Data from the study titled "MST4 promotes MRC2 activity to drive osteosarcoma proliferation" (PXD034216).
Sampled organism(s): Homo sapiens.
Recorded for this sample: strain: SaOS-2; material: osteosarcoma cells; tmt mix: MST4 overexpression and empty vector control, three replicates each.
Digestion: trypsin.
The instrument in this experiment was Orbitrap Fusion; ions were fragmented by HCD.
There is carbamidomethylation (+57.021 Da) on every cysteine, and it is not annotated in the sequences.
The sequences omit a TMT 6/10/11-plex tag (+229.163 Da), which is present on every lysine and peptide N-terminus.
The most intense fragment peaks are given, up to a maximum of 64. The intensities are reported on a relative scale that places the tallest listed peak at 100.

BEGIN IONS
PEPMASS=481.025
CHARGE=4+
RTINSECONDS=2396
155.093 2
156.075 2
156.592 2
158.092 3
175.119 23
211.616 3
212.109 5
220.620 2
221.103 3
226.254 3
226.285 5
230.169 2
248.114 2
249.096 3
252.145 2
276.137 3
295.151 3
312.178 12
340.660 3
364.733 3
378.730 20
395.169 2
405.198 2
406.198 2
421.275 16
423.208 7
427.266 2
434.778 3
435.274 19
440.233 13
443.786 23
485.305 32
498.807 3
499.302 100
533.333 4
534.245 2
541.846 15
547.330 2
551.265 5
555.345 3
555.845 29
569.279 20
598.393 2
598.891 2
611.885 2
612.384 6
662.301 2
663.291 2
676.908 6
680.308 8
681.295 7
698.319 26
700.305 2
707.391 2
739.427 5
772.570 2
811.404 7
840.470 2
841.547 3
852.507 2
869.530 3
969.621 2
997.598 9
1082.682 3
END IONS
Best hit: LREQLQLLEEQHR, 99%
Molecular formula: C80[13C]4H142N25[15N]O25 | Calculated monoisotopic mass: 1920.0744 Da | Matched intensity: 68% | Bond coverage: 9 of 12 | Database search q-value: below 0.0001 | Protein: Plectin (PLEC, Q15149) | Precursor neutral mass: 1920.071 Da | Residues the ladder does not order: L1-Q4
Matched peaks:
175.12 y1
312.18 y2
156.59 y2++
440.23 y3
220.62 y3++
569.28 y4
698.32 y5
811.40 y6
378.73 b4++
435.27 b5++
997.60 b6
499.30 b6++
555.85 b7++
612.38 b8++
676.91 b9++
158.09 y1-NH3
295.15 y2-NH3
423.21 y3-NH3
212.11 y3-NH3++
551.27 y4-H2O
276.14 y4-H2O++
680.31 y5-H2O
681.30 y5-NH3
340.66 y5-H2O++
739.43 b4-NH3
852.51 b5-NH3
547.33 b7-NH3++
395.17 internal EQH
230.17 intact tag